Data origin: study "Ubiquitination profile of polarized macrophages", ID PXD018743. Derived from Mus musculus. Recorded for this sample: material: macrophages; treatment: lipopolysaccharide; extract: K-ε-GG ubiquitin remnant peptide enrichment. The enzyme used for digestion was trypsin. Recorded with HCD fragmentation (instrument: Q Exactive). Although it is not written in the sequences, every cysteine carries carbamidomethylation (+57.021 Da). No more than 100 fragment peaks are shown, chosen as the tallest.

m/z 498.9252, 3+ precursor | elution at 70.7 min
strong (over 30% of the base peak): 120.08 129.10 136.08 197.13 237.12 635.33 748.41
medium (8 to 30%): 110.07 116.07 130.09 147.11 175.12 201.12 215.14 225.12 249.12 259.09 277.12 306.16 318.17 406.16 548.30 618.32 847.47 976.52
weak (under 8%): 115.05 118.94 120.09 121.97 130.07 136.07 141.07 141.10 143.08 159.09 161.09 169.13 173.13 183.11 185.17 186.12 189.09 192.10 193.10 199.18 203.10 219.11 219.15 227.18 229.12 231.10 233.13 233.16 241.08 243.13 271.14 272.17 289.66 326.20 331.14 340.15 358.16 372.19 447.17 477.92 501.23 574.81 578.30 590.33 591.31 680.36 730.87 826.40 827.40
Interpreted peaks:
| m/z | ion |
|---|---|
| 175.12 | y1 |
| 306.16 | y2 |
| 548.30 | y3 |
| 635.33 | y4 |
| 318.17 | y4++ |
| 748.41 | y5 |
| 847.47 | y6 |
| 976.52 | y7 |
| 243.13 | b2 |
| 618.32 | y9-NH3++ |
| 225.12 | b2-H2O |
| 372.19 | b3-H2O |
| 501.23 | b4-H2O |
| 215.14 | a2 |
| 173.13 | int. IS-CO |
| 183.11 | int. IS-H2O |
| 201.12 | int. IS |
| 229.12 | int. EV |
| 231.10 | int. EE-CO |
| 241.08 | int. EE-H2O |
| 249.12 | int. FE-CO |
| 259.09 | int. EE |
| 277.12 | int. FE |
| 340.15 | int. EEV-H2O |
| 358.16 | int. EEV |
| 406.16 | int. FEE |
| 120.08 | immonium F |
Match: ELFEEVISK[GG]MR (confidence 0.99)
PTMs: a diglycine remnant of ubiquitin on K9
Calculated monoisotopic mass: 1493.7548 Da
Bonds covered: 8 of 10
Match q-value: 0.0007
Measured neutral mass: 1493.754 Da
Order not fixed by the main ion series: E1-L2, F3-E4